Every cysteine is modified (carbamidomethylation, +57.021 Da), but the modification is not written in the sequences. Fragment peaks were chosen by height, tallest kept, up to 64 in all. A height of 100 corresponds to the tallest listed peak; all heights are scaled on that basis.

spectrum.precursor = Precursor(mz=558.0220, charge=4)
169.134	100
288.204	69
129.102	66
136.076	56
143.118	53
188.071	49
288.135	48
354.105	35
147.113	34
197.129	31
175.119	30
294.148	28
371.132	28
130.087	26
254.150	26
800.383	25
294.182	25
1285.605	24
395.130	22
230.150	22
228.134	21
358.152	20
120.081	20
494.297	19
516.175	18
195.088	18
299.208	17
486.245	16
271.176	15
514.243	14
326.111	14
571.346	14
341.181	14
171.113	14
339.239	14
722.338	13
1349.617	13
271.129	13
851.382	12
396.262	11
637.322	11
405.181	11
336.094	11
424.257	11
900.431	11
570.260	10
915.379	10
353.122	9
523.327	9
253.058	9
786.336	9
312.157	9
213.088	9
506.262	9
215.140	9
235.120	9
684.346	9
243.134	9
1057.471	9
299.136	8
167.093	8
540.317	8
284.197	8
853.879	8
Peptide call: PVGIGVYGHPSHLESEFEM[Oxidation]K
Conf.: 99%
Close rivals: none close
Elemental formula: C100H149N25O31S | Calculated mass: 2228.0572 Da | Mass error: +0.8 ppm | Matched intensity: 45% | Protein's organism: Homo sapiens | Neutral mass: 2228.059 Da | Order taken from the database: P1-V2, I4-G5, Y7-H9, P10-L13, S15-E16, F17-E18
Fragment matches: 147.113 (y1), 294.148 (y2), 570.260 (y4), 786.336 (y6), 915.379 (y7), 1349.617 (y11), 853.879 (y14++), 197.129 (b2), 254.150 (b3), 424.257 (b5), 523.327 (b6), 129.102 (y1-H2O), 130.087 (y1-NH3), 230.150 (y2-CH4SO), 405.181 (y3-H2O), 506.262 (y4-CH4SO), 722.338 (y6-CH4SO), 851.382 (y7-CH4SO), 1285.605 (y11-CH4SO), 169.134 (a2), 396.262 (a5), 228.134 (int GIG), 358.152 (int YGH), 120.081 (F immonium), 136.076 (Y immonium)

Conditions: The sample was obtained from Homo sapiens. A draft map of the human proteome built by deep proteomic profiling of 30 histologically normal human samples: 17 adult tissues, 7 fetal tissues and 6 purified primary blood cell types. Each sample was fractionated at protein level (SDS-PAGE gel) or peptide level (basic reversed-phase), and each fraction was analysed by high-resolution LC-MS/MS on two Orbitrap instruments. The sample: clinical group: histologically normal; time: fetal; material: liver; extract: basic reversed-phase peptide fractionation; method: basic reversed-phase fractionation, LTQ Orbitrap Elite; fraction: 22. The enzyme used for digestion was trypsin. Fragmentation was done with HCD.